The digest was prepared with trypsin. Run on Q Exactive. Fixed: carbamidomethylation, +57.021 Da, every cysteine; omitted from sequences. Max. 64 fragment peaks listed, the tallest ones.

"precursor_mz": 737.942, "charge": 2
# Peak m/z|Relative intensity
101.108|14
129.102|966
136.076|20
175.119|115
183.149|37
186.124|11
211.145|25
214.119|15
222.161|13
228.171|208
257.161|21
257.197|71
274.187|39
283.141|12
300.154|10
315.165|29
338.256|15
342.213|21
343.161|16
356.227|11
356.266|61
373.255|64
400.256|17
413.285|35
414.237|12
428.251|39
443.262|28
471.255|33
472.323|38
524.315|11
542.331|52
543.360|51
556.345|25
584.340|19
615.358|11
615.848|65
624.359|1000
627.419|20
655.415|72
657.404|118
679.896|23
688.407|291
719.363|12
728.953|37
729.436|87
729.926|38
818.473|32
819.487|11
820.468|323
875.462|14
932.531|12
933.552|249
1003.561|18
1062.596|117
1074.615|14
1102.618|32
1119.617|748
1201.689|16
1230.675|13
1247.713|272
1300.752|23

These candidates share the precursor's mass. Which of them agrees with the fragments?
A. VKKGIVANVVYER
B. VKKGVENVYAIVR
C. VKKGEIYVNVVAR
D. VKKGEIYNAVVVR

D, peptide VKKGEIYNAVVVR.

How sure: very strong
Annotated peaks: {"imm(K)": 101.108, "imm(Y)": 136.076, "y1": 175.119, "internal KG": 186.124, "b2-NH3": 211.145, "b2": 228.171, "y2-NH3": 257.161, "internal KK": 257.197, "y2": 274.187, "internal GEI": 300.154, "internal KGE": 315.165, "b3-H2O": 338.256, "y3-NH3": 356.227, "b3": 356.266, "y3": 373.255, "b4": 413.285, "internal KGEI": 428.251, "internal KKGE": 443.262, "y4": 472.323, "b5-H2O": 524.315, "b5": 542.331, "y5": 543.360, "y11-H2O^2": 615.358, "y11-NH3^2": 615.848, "y11^2": 624.359, "a6": 627.419, "b6": 655.415, "y6": 657.404, "y12-NH3^2": 679.896, "y12^2": 688.407, "parent-NH3^2": 729.436, "b7": 818.473, "y7": 820.468, "y8": 933.552, "b9": 1003.561, "y9": 1062.596, "b10": 1102.618, "y10": 1119.617, "b11": 1201.689, "y11-NH3": 1230.675, "y11": 1247.713, "b12": 1300.752}